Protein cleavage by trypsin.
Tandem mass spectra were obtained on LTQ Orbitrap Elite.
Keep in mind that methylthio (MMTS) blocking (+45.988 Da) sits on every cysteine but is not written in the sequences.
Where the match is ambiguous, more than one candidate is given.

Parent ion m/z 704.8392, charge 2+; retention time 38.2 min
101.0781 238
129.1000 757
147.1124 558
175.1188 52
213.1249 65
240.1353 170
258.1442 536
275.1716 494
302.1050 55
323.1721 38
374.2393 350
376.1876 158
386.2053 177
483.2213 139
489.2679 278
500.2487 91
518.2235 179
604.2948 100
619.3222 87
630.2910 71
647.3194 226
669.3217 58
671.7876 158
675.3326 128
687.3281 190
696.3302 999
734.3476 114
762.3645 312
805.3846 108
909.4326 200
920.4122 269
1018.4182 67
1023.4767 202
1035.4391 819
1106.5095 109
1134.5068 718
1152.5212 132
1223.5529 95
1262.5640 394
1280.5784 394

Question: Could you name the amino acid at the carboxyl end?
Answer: Lysine [K].

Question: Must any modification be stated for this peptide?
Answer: None.

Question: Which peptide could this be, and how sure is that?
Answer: KGAENFSADDVQK, probability 0.99

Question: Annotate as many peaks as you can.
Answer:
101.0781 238 unknown
129.1000 757 unknown
147.1124 558 y1+
175.1188 52 unknown
213.1249 65 unknown
240.1353 170 b3-NH3+
258.1442 536 y2-NH3+
275.1716 494 y2+
302.1050 55 unknown
323.1721 38 unknown
374.2393 350 y3+
376.1876 158 unknown
386.2053 177 b4+
483.2213 139 b5-NH3+
489.2679 278 y4+
500.2487 91 b5+
518.2235 179 b10++
604.2948 100 y5+
619.3222 87 a6+
630.2910 71 b6-NH3+
647.3194 226 b6+
669.3217 58 unknown
671.7876 158 unknown
675.3326 128 y6+
687.3281 190 unknown
696.3302 999 precursor-NH3++
734.3476 114 b7+
762.3645 312 y7+
805.3846 108 b8+
909.4326 200 y8+
920.4122 269 b9+
1018.4182 67 b10-NH3+
1023.4767 202 y9+
1035.4391 819 b10+
1106.5095 109 a11+
1134.5068 718 b11+
1152.5212 132 y10+
1223.5529 95 y11+
1262.5640 394 b12+
1280.5784 394 y12+

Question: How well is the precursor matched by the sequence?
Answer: The theoretical m/z is 704.8388, which gives an error of +0.6 ppm.

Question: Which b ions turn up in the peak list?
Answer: b4, b5, b6, b7, b8, b9, b10, b11 and b12.

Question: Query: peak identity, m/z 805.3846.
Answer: m/z 805.3846 is labelled b8+, which refers to the first 8 residues (KGAENFSA), charge 1+.

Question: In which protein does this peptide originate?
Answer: GLOBIN domain-containing protein (HPBE_LOCUS23786, A0A183GM67), residues 44 to 56; the same sequence is also encoded elsewhere (other genes: 2).